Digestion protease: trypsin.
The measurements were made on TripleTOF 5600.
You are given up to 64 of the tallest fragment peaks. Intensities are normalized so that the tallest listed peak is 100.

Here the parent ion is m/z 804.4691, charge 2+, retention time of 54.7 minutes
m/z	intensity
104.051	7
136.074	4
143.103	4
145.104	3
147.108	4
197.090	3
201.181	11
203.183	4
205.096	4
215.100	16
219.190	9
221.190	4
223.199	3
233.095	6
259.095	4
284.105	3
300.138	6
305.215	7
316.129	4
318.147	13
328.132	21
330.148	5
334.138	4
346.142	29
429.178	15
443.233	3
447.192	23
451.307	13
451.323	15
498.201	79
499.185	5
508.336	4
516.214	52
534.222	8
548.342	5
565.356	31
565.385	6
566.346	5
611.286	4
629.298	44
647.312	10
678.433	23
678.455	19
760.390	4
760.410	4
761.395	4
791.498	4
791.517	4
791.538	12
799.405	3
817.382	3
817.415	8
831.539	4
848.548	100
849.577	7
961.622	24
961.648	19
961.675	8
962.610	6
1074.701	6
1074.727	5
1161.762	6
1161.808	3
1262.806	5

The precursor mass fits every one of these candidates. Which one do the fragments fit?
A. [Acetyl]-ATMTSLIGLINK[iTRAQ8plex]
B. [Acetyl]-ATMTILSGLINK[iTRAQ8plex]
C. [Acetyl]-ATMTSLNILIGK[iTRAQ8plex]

Answer: A

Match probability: 0.99
Fragment annotation: 104.051 Imm-M, 197.090 b2-H2O, 215.100 b2, 233.095 internal TM, 305.215 tag ion, 318.147 a3, 328.132 b3-H2O, 346.142 b3, 429.178 b4-H2O, 447.192 b4, 451.323 y1, 516.214 b5-H2O, 534.222 b5, 548.342 y2-NH3, 565.356 y2, 629.298 b6-H2O, 647.312 b6, 678.455 y3, 760.390 b7, 791.538 y4, 799.405 b8-H2O, 817.415 b8, 831.539 y5-NH3, 848.548 y5, 961.622 y6, 1074.727 y7, 1161.762 y8, 1262.806 y9